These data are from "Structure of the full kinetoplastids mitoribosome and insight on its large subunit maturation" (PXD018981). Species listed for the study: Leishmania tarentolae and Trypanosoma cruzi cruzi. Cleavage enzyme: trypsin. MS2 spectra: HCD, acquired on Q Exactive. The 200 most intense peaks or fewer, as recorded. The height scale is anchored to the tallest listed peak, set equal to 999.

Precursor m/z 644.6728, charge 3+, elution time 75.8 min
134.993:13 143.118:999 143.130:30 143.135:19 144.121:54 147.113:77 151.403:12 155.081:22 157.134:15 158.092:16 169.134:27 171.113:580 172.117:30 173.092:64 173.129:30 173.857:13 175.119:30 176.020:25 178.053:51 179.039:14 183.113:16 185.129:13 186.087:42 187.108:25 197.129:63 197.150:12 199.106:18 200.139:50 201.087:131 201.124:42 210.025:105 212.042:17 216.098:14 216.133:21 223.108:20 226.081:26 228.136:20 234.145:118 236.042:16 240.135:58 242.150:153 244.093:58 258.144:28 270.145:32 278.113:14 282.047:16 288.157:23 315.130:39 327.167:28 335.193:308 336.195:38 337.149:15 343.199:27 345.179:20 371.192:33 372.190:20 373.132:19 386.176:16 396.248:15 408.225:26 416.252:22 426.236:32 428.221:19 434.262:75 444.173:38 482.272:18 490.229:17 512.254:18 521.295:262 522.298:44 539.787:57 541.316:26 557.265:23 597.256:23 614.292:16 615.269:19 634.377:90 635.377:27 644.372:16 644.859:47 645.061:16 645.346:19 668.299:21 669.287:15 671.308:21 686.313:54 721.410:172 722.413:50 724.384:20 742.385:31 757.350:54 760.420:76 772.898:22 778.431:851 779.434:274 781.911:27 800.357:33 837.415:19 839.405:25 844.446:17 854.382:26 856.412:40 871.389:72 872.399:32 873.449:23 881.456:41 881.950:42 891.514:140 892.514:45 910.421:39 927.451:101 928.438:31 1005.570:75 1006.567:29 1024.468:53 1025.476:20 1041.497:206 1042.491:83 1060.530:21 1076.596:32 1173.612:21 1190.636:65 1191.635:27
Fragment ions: 147.113 (y1 +K) | 234.145 (y2 +S) | 335.193 (y3 +T) | 434.262 (y4 +V) | 521.295 (y5 +S) | 634.377 (y6 +L) | 721.410 (y7 +S) | 778.431 (y8 +G) | 891.514 (y9 +I) | 1076.596 (y11 +AN) | 1190.636 (y12 +N) | 881.456 (y17 2+) | 171.113 (b2 +GL) | 242.150 (b3 +A) | 371.192 (b4 +E) | 856.412 (b8) | 927.451 (b9 +A) | 1041.497 (b10 +N) | 216.133 (y2-H2O) | 416.252 (y4-H2O) | 760.420 (y8-H2O) | 1173.612 (y12-NH3) | 772.898 (y15-NH3 2+) | 837.415 (y16-NH3 2+) | 597.256 (b6-NH3) | 910.421 (b9-NH3) | 1024.468 (b10-NH3) | 143.118 (a2) | 343.199 (a4) | 157.134 (int(LA-CO)) | 158.092 (int(NA-CO)) | 173.092 (int(AE-CO)) | 173.129 (int(SL-CO)) | 183.113 (int(SL-H2O)) | 185.129 (int(LA)) | 186.087 (int(NA)) | 187.108 (int(SV)) | 200.139 (int(NI-CO)) | 201.087 (int(AE)) | 201.124 (int(SL)) | 216.098 (int(EN-CO)) | 226.081 (int(EN-H2O)) | 228.136 (int(NI)) | 240.135 (int(EK-H2O)) | 244.093 (int(EN)) | 258.144 (int(EK)) | 270.145 (int(SLS-H2O)) | 288.157 (int(SLS)) | 315.130 (int(AEN)) | 345.179 (int(GSLS)) | 372.190 (int(NEK)) | 373.132 (int(ENE)) | 444.173 (int(AENE)) | 144.121 (a2 iso1) | 172.117 (b2 iso1) | 336.195 (y3 iso1) | 522.298 (y5 iso1) | 635.377 (y6 iso1) | 722.413 (y7 iso1) | 779.434 (y8 iso1) | 881.950 (y17 2+ iso1) | 892.514 (y9 iso1) | 1025.476 (b10-NH3 iso1) | 1042.491 (b10 iso1) | 1191.635 (y12 iso1)
Sequence: GLAENEKNANIGSLSVTSK
Confidence: secure
Modified residues: none
Calculated mass: 1930.9960 Da
Precursor mass error: +0.3 ppm
Backbone bonds with an ion: 15 of 18
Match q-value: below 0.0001
Organism: Leishmania tarentolae
Measured neutral mass: 1930.997 Da
Order not fixed by the main ion series: G1-L2, N5-K7